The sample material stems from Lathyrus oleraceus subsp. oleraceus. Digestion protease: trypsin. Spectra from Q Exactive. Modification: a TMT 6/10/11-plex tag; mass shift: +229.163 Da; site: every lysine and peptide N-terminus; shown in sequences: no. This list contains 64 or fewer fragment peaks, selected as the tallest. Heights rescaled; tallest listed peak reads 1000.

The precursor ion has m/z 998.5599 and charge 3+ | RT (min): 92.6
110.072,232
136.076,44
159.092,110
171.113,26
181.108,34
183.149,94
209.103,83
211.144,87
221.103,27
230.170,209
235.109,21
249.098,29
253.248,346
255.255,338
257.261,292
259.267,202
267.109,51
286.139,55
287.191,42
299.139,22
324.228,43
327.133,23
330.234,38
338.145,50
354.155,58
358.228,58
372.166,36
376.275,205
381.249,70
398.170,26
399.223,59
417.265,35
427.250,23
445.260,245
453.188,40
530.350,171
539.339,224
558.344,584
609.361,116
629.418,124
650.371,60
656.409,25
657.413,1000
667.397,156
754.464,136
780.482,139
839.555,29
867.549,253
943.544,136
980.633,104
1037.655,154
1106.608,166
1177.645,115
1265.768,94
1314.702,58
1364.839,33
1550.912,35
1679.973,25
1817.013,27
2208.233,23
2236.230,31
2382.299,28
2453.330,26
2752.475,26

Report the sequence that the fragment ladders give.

The precursor's neutral mass is 2992.658 Da, given m/z 998.5599 and charge 3+.

y series, C-terminal residue first, counted from water plus a proton (19.018):
y1 376.275: +357.257 = K(+229.16)
y2 539.339: +163.064 = Y
y3 667.397: +128.058 = Q
y4 780.482: +113.085 = L/I
y5 943.544: +163.062 = Y
y6 1106.608: +163.064 = Y
y7 1177.645: +71.037 = A
y8 1314.702: +137.057 = H
MH+ exceeds the last y ion by 1678.96, corresponding to a stretch that the mass alone does not identify

b-ion series, N-terminus onward, starting at 1.007 (a proton):
b1 287.191: +286.184 = G with the terminal +229.16
b2 358.228: +71.037 = A
b3 445.260: +87.032 = S
b4 558.344: +113.084 = L/I
b5 657.413: +99.069 = V
b6 754.464: +97.051 = P
b7 867.549: +113.085 = L/I
b8 980.633: +113.084 = L/I
b9 1037.655: +57.022 = G
b11 1265.768: +228.113 = possibly D + L/I, or E + V, or M + P
b12 1364.839: +99.071 = V
b13 1550.912: +186.073 = W
b15 1817.013: +266.101 = possibly E + H

Given the precursor mass, the b ion at 1550.912 and the y ion at 1314.702 break bonds that are 129.06 apart: E

So far the sequence reads GASLVPLLG[gap 228.113]VWEHAYYLQYK, with masses in place of the unread parts. Mass does not tell L from I, so L stands for either.

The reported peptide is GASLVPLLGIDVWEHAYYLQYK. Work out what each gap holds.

- ID: calculated 228.111, observed 228.113
Its calculated mass is 2992.647 Da, and the precursor gives 2992.658.

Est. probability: 0.99
Assigned peaks: 110.072 H immonium, 136.076 Y immonium, 159.092 W immonium, 171.113 int. LG, 181.108 int. HA-CO, 183.149 int. PL-CO, 209.103 int. HA, 211.144 int. PL, 230.170 intact tag, 235.109 int. AY, 249.098 int. EH-H2O, 267.109 int. EH, 286.139 int. GID, 287.191 b1, 299.139 int. YY-CO, 324.228 int. PLL, 327.133 int. YY, 330.234 a2, 338.145 int. EHA, 358.228 b2, 372.166 int. HAY, 376.275 y1, 381.249 int. PLLG, 398.170 int. AYY, 399.223 int. LGID, 417.265 a3, 427.250 b3-H2O, 445.260 b3, 453.188 int. WEH, 530.350 a4, 539.339 y2, 558.344 b4, 609.361 int. PLLGID, 629.418 a5, 650.371 y3-NH3, 657.413 b5, 667.397 y3, 754.464 b6, 780.482 y4, 839.555 a7, 867.549 b7, 943.544 y5, 980.633 b8, 1037.655 b9, 1106.608 y6, 1177.645 y7, 1265.768 b11, 1314.702 y8, 1364.839 b12, 1550.912 b13, 1817.013 b15